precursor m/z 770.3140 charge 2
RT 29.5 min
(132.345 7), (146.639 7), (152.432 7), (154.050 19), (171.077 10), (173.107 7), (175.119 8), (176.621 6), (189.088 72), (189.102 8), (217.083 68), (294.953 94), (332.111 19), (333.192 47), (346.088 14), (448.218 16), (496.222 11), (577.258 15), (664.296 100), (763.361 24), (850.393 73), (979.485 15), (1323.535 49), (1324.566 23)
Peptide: SEDDDQSVSEDWK, probability 99%
Molecular formula: C62H90N16O30
Error: +8.2 ppm
Bonds covered: 8 of 12
Measured neutral mass: 1538.613 Da
Residues whose order the peaks leave open: S1-E2, D4-Q6, W12-K13
Fragment annotation: a2 = 189.088; b2 = 217.083; b3 = 332.111; y2 = 333.192; internal-DDD = 346.088; y3 = 448.218; y4 = 577.258; y5 = 664.296; y6 = 763.361; y7 = 850.393; y11 = 1323.535

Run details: The sample derives from Homo sapiens. Protein digestion was performed with trypsin. Fragmentation by HCD.